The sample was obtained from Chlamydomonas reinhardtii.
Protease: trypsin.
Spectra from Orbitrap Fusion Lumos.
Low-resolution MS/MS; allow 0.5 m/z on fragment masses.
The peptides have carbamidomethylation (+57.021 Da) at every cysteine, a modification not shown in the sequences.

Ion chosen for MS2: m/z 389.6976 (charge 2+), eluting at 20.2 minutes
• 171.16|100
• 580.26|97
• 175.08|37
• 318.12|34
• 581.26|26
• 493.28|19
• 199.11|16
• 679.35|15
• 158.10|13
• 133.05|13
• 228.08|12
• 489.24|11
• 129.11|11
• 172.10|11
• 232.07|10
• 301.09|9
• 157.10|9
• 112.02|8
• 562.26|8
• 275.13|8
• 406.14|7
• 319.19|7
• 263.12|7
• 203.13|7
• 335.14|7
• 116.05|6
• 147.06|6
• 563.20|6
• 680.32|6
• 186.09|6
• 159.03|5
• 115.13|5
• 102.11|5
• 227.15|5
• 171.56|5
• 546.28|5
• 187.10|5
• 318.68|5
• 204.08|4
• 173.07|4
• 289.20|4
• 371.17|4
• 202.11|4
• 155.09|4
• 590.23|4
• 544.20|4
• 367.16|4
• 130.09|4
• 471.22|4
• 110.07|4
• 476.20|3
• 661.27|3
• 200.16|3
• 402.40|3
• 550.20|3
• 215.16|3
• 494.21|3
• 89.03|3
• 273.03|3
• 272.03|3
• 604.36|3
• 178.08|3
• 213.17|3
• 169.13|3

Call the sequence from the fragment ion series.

With m/z 389.6976 and charge 2+, the precursor has a neutral mass of 777.381 Da.

y series, C-terminal end first, starting from the mass of water plus a proton (19.018):
y1 175.08: +156.06 = R
y2 335.14: +160.06 = C(+57.02)
y3 406.14: +71.00 = A
y4 493.28: +87.14 = S
y5 580.26: +86.98 = S
y6 679.35: +99.09 = V
From the last y ion to the intact peptide (MH+): 99.04 = V

Here is the b series, read from the N-terminus and starting from a proton (1.007):
b2 199.11: +198.10 = a gap (could be P + T, or V + V, in either order)
b(n) 604.36: +405.25 = a stretch that the mass alone does not identify
From the final b ion to the full peptide (MH+, water subtracted): 156.02 = R

The sequence assigned to this spectrum is VVSSACR, and its computed mass is 777.380 Da.

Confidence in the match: confident, 99%
Peak assignments: 157.10 [y1-H2O]; 158.10 [y1-NH3]; 171.16 [a2]; 175.08 [y1]; 199.11 [b2]; 318.12 [y2-NH3]; 335.14 [y2]; 406.14 [y3]; 476.20 [y4-NH3]; 493.28 [y4]; 494.21 [y4 isotope]; 562.26 [y5-H2O]; 580.26 [y5]; 581.26 [y5 isotope]; 604.36 [b6]; 661.27 [y6-H2O]; 679.35 [y6]; 680.32 [y6 isotope]